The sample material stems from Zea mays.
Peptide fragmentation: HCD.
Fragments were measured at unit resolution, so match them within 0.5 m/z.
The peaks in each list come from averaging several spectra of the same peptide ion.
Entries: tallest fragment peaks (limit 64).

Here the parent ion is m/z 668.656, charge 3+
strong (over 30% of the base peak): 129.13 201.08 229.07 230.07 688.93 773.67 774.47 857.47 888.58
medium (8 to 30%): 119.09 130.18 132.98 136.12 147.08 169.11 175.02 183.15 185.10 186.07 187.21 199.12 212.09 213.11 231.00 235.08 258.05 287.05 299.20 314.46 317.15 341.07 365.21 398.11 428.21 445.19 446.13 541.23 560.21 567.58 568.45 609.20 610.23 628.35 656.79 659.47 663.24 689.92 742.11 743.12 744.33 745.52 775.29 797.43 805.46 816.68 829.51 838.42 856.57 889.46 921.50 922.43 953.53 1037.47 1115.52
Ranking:
- VETQGIC[+57.0215]TGHTLM[+15.9949]DQGLK, 0.99
Modified residues: carbamidomethylation on C7 and oxidation on M13; Molecular formula: C82H138N24O30S2; Share of listed intensity explained: 37%
Peak identities: y1+ 147.08 | y3+ 317.15 | y4+ 445.19 | y5+ 560.21 | y8+ 921.50 | y10+ 1115.52 | y11++ 609.20 | y12++ 688.93 | y14++ 773.67 | y16++ 888.58 | b2+ 229.07 | b6+ 628.35 | y1-H2O+ 129.13 | y3-H2O+ 299.20 | y4-NH3+ 428.21 | a2+ 201.08